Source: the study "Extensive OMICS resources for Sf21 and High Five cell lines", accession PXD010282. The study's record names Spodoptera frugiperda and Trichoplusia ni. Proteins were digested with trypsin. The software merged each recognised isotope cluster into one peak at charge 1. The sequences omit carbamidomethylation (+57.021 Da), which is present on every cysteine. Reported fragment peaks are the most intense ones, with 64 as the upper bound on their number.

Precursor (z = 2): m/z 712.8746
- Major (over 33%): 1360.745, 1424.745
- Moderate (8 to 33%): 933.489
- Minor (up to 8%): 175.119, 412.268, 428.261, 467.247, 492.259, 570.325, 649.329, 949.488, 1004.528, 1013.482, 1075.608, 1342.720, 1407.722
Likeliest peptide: VVGRPTAHDAVM[Oxidation]R
Probability correct: 90%
Calculated monoisotopic mass: 1423.7354 Da
Share of listed intensity explained: 42%
Backbone bonds with an ion: 4 of 12
Protein: Protein transport protein Sec24C isoform X1 (LOC113498362, A0A7E5W0N1)
Position in protein: 983-995
Order taken from the database: V1-R4, P5-D9, V11-M12
What each peak is:
175.119	y1
492.259	y4
1013.482	y9
412.268	b4
933.489	b9
467.247	b9(2+)
1004.528	b10
428.261	y4-CH4SO
949.488	y9-CH4SO
1424.745	precursor